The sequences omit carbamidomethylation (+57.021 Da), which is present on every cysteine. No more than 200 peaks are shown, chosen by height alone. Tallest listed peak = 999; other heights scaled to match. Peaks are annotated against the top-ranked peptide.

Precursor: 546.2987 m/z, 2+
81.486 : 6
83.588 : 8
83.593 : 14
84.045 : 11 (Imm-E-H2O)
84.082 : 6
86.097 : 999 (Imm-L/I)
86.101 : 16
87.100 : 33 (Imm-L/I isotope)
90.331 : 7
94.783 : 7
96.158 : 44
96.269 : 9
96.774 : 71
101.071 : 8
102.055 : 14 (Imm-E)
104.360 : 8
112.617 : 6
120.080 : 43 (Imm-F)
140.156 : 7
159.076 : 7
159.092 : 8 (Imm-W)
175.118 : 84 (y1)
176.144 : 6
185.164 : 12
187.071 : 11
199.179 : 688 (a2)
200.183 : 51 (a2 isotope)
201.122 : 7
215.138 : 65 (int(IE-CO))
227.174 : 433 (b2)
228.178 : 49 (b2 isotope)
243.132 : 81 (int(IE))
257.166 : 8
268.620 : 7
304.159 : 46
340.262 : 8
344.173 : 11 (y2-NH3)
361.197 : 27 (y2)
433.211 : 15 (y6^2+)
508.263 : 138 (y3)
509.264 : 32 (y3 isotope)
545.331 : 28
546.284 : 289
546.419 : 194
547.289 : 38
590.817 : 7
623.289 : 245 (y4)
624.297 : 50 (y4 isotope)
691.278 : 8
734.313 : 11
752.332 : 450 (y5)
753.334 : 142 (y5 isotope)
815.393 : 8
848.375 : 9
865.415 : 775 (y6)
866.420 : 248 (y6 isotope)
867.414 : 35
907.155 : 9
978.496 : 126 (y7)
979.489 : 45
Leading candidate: LLIEDFWR - 99%
Theoretical neutral mass: 1090.5811 Da; Bonds covered: 7 of 7; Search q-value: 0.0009; Observed mass: 1090.583 Da

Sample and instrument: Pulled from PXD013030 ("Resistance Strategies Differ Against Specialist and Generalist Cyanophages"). Experimental condition: organism: Synechococcus; treatment: cyanophage infection. The sample was digested using trypsin. Measured on Q Exactive (HCD).